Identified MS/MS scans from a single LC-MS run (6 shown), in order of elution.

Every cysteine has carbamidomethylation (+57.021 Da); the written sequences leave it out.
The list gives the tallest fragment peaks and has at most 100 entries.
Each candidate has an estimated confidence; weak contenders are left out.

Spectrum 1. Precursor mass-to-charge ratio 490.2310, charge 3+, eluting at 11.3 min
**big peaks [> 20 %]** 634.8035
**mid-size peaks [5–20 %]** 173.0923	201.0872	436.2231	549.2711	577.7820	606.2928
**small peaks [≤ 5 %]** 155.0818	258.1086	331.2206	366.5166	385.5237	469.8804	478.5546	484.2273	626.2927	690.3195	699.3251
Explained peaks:
y2 +RR 331.22
y7^2+ 436.22
y9^2+ +PE 549.27
y10^2+ +G 577.78
y11^2+ +G 606.29
y12^2+ +G 634.80
y13^2+ +E 699.33
b2 +AE 201.09
b3 +G 258.11
y12-NH3^2+ 626.29
y13-H2O^2+ 690.32
a2 173.09
precursor-H2O^3+ 484.23
internal-GP 155.08
Top hit: AEGGGPEPGEQERR, probability 0.99
Order not shown by the fragments: P6-E7, P8-E12

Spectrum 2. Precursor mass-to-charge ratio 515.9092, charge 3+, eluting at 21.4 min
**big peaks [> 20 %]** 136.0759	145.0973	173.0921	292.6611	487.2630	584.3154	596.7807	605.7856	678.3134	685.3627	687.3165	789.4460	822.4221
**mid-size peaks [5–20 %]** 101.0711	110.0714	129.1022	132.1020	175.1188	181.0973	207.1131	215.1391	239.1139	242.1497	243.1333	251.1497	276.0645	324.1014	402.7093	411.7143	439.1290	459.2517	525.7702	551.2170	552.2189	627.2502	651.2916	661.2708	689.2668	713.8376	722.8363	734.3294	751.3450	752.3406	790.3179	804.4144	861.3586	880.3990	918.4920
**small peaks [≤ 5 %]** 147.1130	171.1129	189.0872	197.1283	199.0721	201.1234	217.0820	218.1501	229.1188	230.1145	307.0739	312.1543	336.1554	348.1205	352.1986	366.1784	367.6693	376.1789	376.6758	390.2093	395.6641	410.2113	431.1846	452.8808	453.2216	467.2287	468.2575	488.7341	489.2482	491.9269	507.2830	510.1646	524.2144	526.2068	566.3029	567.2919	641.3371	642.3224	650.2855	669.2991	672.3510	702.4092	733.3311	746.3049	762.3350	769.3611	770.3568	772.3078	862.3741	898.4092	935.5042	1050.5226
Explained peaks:
y1 +R 175.12
y4 +GSA 390.21
y5 +P 487.26
y6 +P 584.32
y6^2+ 292.66
y7 +T 685.36
y8 +H 822.42
y8^2+ 411.71
y9 +I 935.50
y9^2+ 468.26
y10^2+ +D 525.77
y11^2+ +C 605.79
y12^2+ +Y 687.32
y13^2+ +A 722.84
b2 +TA 173.09
b3 +Y 336.16
b7 861.36
b7^2+ 431.18
y6-H2O 566.30
y6-NH3 567.29
y8-H2O 804.41
y8-H2O^2+ 402.71
y9-H2O^2+ 459.25
y11-H2O^2+ 596.78
y12-H2O^2+ 678.31
y13-H2O^2+ 713.84
a2 145.10
internal-DI-CO 201.12
internal-DI 229.12
internal-HT 239.11
internal-IH 251.15
internal-CD 276.06
internal-YC 324.10
internal-IHT 352.20
internal-DIH 366.18
internal-YCD 439.13
internal-DIHT 467.23
internal-AYCD 510.16
internal-CDIH 526.21
Imm-H 110.07
Imm-Y 136.08
Top hit: TAYCDIHTPPGSAR, probability 0.99
Order not shown by the fragments: G11-A13

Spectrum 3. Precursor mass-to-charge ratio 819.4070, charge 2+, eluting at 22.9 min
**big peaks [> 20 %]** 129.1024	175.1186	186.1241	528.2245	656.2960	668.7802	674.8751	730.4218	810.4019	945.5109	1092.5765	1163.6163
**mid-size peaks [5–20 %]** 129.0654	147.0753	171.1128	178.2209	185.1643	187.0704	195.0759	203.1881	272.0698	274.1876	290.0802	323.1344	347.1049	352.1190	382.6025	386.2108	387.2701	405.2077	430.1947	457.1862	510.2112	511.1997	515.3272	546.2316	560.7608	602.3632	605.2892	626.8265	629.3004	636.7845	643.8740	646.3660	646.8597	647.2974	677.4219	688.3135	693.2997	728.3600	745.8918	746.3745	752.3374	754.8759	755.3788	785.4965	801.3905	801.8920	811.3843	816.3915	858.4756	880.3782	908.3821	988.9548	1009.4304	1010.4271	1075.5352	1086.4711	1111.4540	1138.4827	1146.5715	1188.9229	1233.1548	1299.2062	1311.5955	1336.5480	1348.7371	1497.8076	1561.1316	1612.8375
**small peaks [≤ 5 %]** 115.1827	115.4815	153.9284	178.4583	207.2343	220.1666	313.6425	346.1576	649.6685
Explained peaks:
y1 +R 175.12
y2 +V 274.19
y3 +L 387.27
y4 +Q 515.33
y5 +S 602.36
y6 +Q 730.42
y7 +Q 858.48
y8 +S 945.51
y9 +F 1092.58
y10 +A 1163.62
y11^2+ +K 646.37
y12 +G 1348.74
y12^2+ 674.88
y13^2+ +C 754.88
b2 +EC 290.08
b3 +G 347.10
b5 +KA 546.23
b6 +F 693.30
b8 +SQ 908.38
y9-NH3 1075.54
y10-NH3 1146.57
y13-H2O^2+ 745.89
y13-NH3^2+ 746.37
b2-H2O 272.07
b4-H2O 457.19
b5-H2O 528.22
b9-NH3^2+ 510.21
precursor-H2O^2+ 810.40
internal-GK 186.12
y13^2+ 13C 755.38
Top hit: ECGKAFSQQSQLVR, probability 0.99
Order not shown by the fragments: none

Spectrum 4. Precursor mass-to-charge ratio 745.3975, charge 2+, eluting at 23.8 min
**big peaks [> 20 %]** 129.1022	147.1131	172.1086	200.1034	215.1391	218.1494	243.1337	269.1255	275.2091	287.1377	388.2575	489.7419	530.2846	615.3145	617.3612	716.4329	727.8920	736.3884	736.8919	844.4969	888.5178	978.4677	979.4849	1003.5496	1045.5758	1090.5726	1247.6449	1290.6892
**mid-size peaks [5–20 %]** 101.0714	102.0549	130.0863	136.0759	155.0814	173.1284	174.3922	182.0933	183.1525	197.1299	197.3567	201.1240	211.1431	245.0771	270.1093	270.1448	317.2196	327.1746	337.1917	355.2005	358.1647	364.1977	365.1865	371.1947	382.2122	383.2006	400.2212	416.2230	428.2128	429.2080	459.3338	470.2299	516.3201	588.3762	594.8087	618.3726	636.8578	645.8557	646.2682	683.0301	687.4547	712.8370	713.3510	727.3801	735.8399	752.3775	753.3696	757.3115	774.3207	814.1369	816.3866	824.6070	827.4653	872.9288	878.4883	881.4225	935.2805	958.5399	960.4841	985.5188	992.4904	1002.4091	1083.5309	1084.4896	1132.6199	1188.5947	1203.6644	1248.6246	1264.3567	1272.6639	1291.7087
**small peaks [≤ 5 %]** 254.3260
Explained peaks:
y1 +K 147.11
y2 +K 275.21
y4 +AL 459.33
y5 +E 588.38
y6 +V 687.45
y8 +SN 888.52
y9 +D 1003.55
y10 +S 1090.57
y11 +L 1203.66
y12 +S 1290.69
y12^2+ 645.86
b2 +QA 200.10
b3 +S 287.14
b4 +L 400.22
y1-H2O 129.10
y1-NH3 130.09
y9-H2O 985.52
y12-H2O 1272.66
y12-H2O^2+ 636.86
b2-H2O 182.09
b3-H2O 269.13
b3-NH3 270.11
b4-H2O 382.21
b4-NH3 383.20
b5-NH3 470.23
b11-H2O 1084.49
a1 101.07
a2 172.11
precursor-H2O^2+ 736.39
precursor-NH3^2+ 736.89
Imm-E 102.05
Top hit: QASLSDSNVEALKK, probability 0.99
Order not shown by the fragments: Q1-A2, S7-N8, A11-L12

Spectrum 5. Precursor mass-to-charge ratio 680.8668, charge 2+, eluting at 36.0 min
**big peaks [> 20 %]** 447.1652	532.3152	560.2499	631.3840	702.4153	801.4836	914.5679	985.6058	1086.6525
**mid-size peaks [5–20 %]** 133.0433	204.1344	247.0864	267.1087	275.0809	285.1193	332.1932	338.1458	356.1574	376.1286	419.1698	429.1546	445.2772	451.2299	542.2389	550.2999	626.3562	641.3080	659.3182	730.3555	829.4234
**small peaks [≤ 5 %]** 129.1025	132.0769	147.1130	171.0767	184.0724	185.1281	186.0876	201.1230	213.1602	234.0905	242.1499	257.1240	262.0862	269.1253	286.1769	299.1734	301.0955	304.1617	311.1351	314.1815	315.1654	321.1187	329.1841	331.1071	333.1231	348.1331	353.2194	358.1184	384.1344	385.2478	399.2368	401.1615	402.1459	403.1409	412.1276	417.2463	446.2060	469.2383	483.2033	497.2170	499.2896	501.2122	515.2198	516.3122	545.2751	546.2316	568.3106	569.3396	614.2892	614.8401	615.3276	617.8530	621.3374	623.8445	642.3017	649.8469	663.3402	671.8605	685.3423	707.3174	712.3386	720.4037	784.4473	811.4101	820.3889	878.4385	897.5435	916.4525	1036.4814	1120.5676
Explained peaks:
y1 +K 147.11
y2 +G 204.13
y3 +Q 332.19
y4 +L 445.28
y6 +VS 631.38
y7 +A 702.42
y8 +V 801.48
y9 +L 914.57
y10 +A 985.61
y11 +T 1086.65
y12^2+ +C 623.84
b3 +GGC 275.08
b4 +T 376.13
b5 +A 447.17
b6 +L 560.25
b7 +V 659.32
b8 +A 730.36
b9 +V 829.42
b10 +S 916.45
y1-H2O 129.10
y3-H2O 314.18
y3-NH3 315.17
y9-NH3 897.54
y12-H2O^2+ 614.84
y12-NH3^2+ 615.33
b4-H2O 358.12
b5-H2O 429.15
b6-H2O 542.24
b7-H2O 641.31
b8-H2O 712.34
b9-H2O 811.41
a3 247.09
a4 348.13
a5 419.17
precursor-H2O^2+ 671.86
internal-AL 185.13
internal-QG 186.09
internal-SL 201.12
internal-LV 213.16
internal-CT-CO 234.09
internal-LQ 242.15
internal-CT 262.09
internal-TAL 286.18
internal-LQG 299.17
internal-SLQ 329.18
internal-CTA 333.12
internal-TALV 385.25
internal-CTAL 446.21
Imm-C(cam) 133.04
Top hit: GGCTALVAVSLQGK, probability 0.99
Order not shown by the fragments: none

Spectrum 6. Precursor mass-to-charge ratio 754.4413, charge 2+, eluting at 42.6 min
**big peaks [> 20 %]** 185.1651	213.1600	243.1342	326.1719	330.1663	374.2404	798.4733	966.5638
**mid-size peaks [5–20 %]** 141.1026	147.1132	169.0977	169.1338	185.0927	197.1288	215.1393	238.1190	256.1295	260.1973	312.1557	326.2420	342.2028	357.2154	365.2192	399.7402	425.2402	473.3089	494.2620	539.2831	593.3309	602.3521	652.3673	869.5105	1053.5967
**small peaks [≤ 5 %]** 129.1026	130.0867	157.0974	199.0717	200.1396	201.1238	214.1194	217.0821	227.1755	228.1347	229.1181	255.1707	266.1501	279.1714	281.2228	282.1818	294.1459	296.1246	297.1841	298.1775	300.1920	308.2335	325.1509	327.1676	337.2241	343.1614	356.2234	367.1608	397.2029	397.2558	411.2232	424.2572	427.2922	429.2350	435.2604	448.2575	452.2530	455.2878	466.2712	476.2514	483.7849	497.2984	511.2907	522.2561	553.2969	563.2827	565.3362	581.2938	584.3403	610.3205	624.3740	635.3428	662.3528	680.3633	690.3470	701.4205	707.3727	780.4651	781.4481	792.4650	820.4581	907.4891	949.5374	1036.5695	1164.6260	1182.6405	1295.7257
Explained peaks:
y1 +K 147.11
y2 +L 260.20
y3 +N 374.24
y4 +V 473.31
y5 +E 602.35
y6 +V 701.42
y7 +P 798.47
y7^2+ 399.74
y8 +A 869.51
y8^2+ 435.26
y9 +P 966.56
y9^2+ 483.78
y10 +S 1053.60
y11 +E 1182.64
y12 +L 1295.73
b2 +LV 213.16
b3 +L 326.24
b4 +E 455.29
y1-H2O 129.10
y1-NH3 130.09
y3-NH3 357.22
y5-H2O 584.34
y7-H2O 780.47
y7-NH3 781.45
y9-NH3 949.54
y10-NH3 1036.57
y11-H2O 1164.63
b3-H2O 308.23
a2 185.17
a4 427.29
internal-PA-CO 141.10
internal-SP-CO 157.10
internal-PA 169.10
internal-PV-CO 169.13
internal-SP 185.09
internal-PV 197.13
internal-ES-H2O 199.07
internal-NL-CO 200.14
internal-VE-CO 201.12
internal-VN 214.12
internal-LE-CO 215.14
internal-ES 217.08
internal-NL 228.13
internal-VE 229.12
internal-SPA-H2O 238.12
internal-LE 243.13
internal-SPA 256.13
internal-PAP 266.15
internal-LES-H2O 312.16
internal-EVN-H2O 325.15
internal-PVE 326.17
internal-LES 330.17
internal-VLE 342.20
internal-EVN 343.16
internal-PAPV 365.22
internal-PVEV 425.24
internal-VLES 429.24
internal-PAPVE 494.26
internal-PVEVN 539.28
internal-PAPVEV 593.33
internal-PVEVNL 652.37
Top hit: LVLESPAPVEVNLK, probability 0.99
Order not shown by the fragments: L1-V2

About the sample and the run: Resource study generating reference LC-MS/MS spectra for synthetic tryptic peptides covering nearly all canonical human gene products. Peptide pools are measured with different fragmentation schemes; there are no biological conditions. Fragmentation by HCD. Origin: chemical peptide synthesis.